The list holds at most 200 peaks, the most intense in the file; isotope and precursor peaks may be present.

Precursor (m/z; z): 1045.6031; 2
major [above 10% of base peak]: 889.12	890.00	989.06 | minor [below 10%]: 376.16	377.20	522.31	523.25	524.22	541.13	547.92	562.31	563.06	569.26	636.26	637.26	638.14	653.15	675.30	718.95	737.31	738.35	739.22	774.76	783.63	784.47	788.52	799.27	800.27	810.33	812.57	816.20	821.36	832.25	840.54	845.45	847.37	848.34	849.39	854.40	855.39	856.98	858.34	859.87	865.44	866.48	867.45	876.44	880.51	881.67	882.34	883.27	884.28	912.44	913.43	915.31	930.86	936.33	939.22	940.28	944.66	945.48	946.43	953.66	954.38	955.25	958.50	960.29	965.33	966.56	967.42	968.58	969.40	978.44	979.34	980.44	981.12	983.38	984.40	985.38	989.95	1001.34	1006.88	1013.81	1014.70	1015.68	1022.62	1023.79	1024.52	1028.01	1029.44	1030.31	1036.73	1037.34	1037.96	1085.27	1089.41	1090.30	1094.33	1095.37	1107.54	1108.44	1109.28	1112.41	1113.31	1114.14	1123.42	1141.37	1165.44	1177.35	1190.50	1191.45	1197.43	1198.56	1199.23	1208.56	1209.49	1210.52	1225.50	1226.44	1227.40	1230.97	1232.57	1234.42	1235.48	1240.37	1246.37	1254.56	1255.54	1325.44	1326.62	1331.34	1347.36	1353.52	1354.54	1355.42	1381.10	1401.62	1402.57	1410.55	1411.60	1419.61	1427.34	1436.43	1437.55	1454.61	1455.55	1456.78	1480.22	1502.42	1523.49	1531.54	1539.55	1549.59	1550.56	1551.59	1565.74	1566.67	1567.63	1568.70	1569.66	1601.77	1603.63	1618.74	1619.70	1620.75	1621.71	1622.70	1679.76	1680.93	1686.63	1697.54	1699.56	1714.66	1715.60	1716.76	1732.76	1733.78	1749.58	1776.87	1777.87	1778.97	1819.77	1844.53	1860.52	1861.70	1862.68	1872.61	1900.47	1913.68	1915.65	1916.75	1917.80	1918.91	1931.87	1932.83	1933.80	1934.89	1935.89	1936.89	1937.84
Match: [+42.0106]-AAEPNK[+229.1629]TEIQTLFK[+229.1629]
Posterior probability: 99%
Could also be: n/a
PTMs: acetylation on the N-terminus, a TMT 6/10/11-plex tag on K6 and a TMT 6/10/11-plex tag on K14 | Elemental formula: C89[13C]8H158N20[15N]2O28 | Cleavages seen: 11 of 13 | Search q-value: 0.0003 | Source protein: ADP-ribosylation factor GTPase-activating protein 2 (ARFGAP2, Q8N6H7) | Protein's organism: Homo sapiens | Observed mass: 2089.192 Da | Residues whose order the peaks leave open: P4-K6
Annotated peaks:
y1+ 376.16
y1+ iso1 377.20
y2+ 523.25
y2+ iso1 524.22
y3+ 636.26
y4+ 737.31
y4+ iso1 738.35
y5-NH3+ 848.34
y5-NH3+ iso1 849.39
y5+ 865.44
y5+ iso1 866.48
y11-NH3++ or y11-H2O++ 880.51
b6+ 882.34
y11++ 889.12
y12++ 953.66
y6+ 978.44
b7+ 983.38
b7+ iso1 984.40
y13++ 989.06
prec-H2O++ 1036.73
y7+ 1107.54
b8+ 1112.41
b8+ iso1 1113.31
b9+ 1225.50
b9+ iso1 1226.44
b10+ 1353.52
b11+ 1454.61
b12+ 1567.63
b12+ iso1 1568.70
b13+ 1714.66
b13+ iso1 1715.60

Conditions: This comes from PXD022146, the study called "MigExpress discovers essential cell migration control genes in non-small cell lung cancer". The sample derives from Homo sapiens. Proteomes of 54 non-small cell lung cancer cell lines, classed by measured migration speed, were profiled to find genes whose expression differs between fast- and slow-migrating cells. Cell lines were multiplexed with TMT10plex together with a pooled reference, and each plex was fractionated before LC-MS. Urea lysis, in-solution tryptic digestion, SepPAK cleanup, TMT10plex labelling, trimodal mixed-mode fractionation into 32 fractions; DDA multi-notch MS3 on Orbitrap Fusion Lumos, 1 h gradient per fraction. Recorded for this sample: material: cultured cells (cell lysate); medium: RPMI with 10% FBS. The sample was digested using trypsin. Run on Orbitrap Fusion Lumos, fragmented with CID. MS2 resolution: low (0.5 m/z tolerance).